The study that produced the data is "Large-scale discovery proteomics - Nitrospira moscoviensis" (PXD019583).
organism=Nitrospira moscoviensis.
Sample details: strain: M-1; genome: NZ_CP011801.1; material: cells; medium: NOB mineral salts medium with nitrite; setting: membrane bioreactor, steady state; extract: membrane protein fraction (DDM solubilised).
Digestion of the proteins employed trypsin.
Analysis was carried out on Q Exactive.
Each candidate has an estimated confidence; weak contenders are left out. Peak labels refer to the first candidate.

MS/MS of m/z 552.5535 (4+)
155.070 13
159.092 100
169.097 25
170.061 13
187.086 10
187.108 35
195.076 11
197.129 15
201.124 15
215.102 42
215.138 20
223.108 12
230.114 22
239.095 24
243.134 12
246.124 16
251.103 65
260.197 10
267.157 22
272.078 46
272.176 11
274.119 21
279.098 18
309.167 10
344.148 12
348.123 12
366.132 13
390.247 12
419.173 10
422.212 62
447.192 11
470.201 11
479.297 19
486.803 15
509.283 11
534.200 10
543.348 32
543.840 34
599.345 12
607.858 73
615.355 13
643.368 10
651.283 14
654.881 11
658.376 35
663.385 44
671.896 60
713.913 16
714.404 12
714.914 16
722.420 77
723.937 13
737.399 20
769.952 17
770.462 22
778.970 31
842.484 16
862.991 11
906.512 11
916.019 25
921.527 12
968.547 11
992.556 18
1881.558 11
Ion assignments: immonium W at 159.092 | a2 at 187.108 | internal-LT-H2O at 197.129 | b2 at 215.102 | internal-LT at 215.138 | internal-YS-CO at 223.108 | internal-TQ at 230.114 | internal-EL at 243.134 | internal-SW-CO at 246.124 | internal-YS at 251.103 | internal-SW at 274.119 | internal-DY at 279.098 | internal-DYS-H2O at 348.123 | internal-DYS at 366.132 | y3 at 390.247 | b4-H2O at 447.192 | y8 2+ at 486.803 | y9 2+ at 543.348 | y10-NH3 2+ at 599.345 | y10 2+ at 607.858 | y5-NH3 at 615.355 | b5 at 651.283 | y11-NH3 2+ at 663.385 | y11 2+ at 671.896 | y12-NH3 2+ at 713.913 | y12 2+ at 722.420 | y13-H2O 2+ at 769.952 | y6-H2O at 770.462 | y13 2+ at 778.970 | y7-NH3 at 842.484 | y14-H2O 2+ at 862.991 | y15-H2O 2+ at 906.512
Sequence: VDYSWLTQELLARLERSK 90%
Modifications: none
Formula: C99H159N27O30
Intensity explained: 61%
Cleavages seen: 8 of 17
Source protein: Putative TonB protein (NITMOv2_0910, A0A0K2G8Z7)
Location: 250-267
Taxon: Nitrospira moscoviensis
Neutral mass: 2206.185 Da